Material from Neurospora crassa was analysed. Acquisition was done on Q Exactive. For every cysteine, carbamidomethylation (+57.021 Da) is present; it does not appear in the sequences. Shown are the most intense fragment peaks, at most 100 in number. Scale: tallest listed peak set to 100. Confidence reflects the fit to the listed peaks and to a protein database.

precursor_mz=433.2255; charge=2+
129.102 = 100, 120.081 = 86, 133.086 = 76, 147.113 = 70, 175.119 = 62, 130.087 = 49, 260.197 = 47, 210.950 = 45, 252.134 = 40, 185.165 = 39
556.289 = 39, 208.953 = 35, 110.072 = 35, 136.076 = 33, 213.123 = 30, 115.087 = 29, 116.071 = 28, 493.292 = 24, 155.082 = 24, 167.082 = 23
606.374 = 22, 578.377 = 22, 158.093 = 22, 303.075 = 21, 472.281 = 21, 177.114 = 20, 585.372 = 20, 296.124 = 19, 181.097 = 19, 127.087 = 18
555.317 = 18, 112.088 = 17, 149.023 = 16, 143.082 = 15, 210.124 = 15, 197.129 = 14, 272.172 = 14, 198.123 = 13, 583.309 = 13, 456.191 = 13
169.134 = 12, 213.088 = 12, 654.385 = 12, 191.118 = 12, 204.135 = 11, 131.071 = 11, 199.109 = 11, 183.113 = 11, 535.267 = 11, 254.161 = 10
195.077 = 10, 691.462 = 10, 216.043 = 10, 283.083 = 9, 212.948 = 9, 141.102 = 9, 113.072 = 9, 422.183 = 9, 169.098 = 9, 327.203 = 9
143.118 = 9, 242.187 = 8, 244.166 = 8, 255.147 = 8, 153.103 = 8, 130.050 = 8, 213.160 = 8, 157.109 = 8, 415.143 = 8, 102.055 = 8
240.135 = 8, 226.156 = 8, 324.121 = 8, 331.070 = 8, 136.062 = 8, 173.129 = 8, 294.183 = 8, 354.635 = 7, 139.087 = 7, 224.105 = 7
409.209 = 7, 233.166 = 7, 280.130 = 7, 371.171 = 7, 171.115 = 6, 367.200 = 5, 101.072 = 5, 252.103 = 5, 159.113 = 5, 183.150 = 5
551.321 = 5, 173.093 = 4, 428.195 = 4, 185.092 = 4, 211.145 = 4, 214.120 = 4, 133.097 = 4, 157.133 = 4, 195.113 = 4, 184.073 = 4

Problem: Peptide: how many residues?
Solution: Number of residues: 7.

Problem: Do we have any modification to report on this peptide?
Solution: Yes, as follows: phosphorylation on T3.

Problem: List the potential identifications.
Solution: LVT(ph)PDIK
Estimated confidence: very strong
Other candidates: none

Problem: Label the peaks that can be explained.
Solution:
129.102 y1-18
147.113 y1
130.087 y1-17
260.197 y2
185.165 a2
472.281 y4
555.317 y5-98
654.385 y6-98
242.187 y2-18
213.160 b2

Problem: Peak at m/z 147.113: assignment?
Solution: The annotation at m/z 147.113 is y1, which stands for the last residue (K), charge 1+.